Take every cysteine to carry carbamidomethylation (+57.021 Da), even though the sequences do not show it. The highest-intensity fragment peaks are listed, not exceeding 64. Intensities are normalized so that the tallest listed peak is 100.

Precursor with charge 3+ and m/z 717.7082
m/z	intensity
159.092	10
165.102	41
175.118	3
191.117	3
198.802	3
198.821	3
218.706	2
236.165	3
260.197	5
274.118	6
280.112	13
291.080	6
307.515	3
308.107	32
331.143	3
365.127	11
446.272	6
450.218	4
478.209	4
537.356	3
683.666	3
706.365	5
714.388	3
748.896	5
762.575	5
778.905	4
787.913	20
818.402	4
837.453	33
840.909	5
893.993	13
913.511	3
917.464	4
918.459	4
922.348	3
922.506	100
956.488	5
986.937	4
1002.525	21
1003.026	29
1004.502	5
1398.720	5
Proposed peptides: {"FCGLVFRGPLSVQEDWIK": 0.99}
Mods: only the fixed ones | Chemical formula: C100H151N25O26S | Mass error: +2.1 ppm | Bonds covered: 11 of 17 | Source protein: Zinc finger protein 644 (ZNF644, Q9H582) | Residues: 1265-1282
Matched peaks:
159.092	10	imm W
165.102	41	unknown
175.118	3	unknown
191.117	3	unknown
198.802	3	unknown
198.821	3	unknown
218.706	2	unknown
236.165	3	unknown
260.197	5	y(2)
274.118	6	unknown
280.112	13	a(2)
291.080	6	unknown
307.515	3	unknown
308.107	32	b(2)
331.143	3	internal CGL
365.127	11	b(3)
446.272	6	y(3)
450.218	4	a(4)
478.209	4	b(4)
537.356	3	unknown
683.666	3	unknown
706.365	5	unknown
714.388	3	y(12)(2+)
748.896	5	unknown
762.575	5	unknown
778.905	4	y(13)-H2O(2+)
787.913	20	y(13)(2+)
818.402	4	y(6)
837.453	33	y(14)(2+)
840.909	5	unknown
893.993	13	y(15)(2+)
913.511	3	y(16)-H2O(2+)
917.464	4	y(7)
918.459	4	y(7) isotope
922.348	3	unknown
922.506	100	y(16)(2+)
956.488	5	unknown
986.937	4	unknown
1002.525	21	y(17)(2+)
1003.026	29	y(17)(2+) isotope
1004.502	5	y(8)
1398.720	5	unknown

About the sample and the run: The sample originates from Homo sapiens. The sample: strain: U2OS; treatment: hydroxyurea; time: 24 h; extract: His10-SUMO-2 conjugate purification (denaturing). Protease used: trypsin. Fragmentation by HCD.